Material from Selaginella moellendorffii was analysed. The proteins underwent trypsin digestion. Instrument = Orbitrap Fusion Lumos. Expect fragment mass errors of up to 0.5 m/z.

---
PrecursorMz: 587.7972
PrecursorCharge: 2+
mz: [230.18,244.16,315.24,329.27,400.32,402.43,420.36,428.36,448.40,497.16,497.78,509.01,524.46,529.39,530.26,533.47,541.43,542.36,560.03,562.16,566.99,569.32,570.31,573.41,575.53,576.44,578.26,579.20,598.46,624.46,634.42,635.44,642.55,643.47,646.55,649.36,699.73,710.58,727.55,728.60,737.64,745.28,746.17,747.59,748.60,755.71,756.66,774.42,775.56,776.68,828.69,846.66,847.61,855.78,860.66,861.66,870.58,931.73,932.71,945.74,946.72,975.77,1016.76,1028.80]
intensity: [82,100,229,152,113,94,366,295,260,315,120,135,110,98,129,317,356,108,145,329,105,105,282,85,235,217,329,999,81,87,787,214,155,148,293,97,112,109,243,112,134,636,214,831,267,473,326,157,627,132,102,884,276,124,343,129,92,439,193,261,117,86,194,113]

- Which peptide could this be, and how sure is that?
  NEALLWTDGR [99%]

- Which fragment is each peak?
  448.40: y4; 634.42: y5; 747.59: y6; 860.66: y7; 931.73: y8; 244.16: b2; 315.24: b3; 428.36: b4; 541.43: b5; 727.55: b6; 828.69: b7; 329.27: y3-H2O; 524.46: b5-NH3; 710.58: b6-NH3; 400.32: a4; 579.20: precursor-H2O²⁺; 542.36: b5 13C; 635.44: y5 13C; 728.60: b6 13C; 748.60: y6 13C; 861.66: y7 13C; 932.71: y8 13C

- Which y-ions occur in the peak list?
  y4, y5, y6, y7 and y8.

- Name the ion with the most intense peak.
  m/z 579.20, ion precursor-H2O²⁺, the whole peptide after loss of water.

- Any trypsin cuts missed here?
  Count: 0.

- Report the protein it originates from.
  Xaa-Pro aminopeptidase (SELMODRAFT_186551, D8T8Z2), residues 59 to 68 (other genes whose proteins hold it: 1).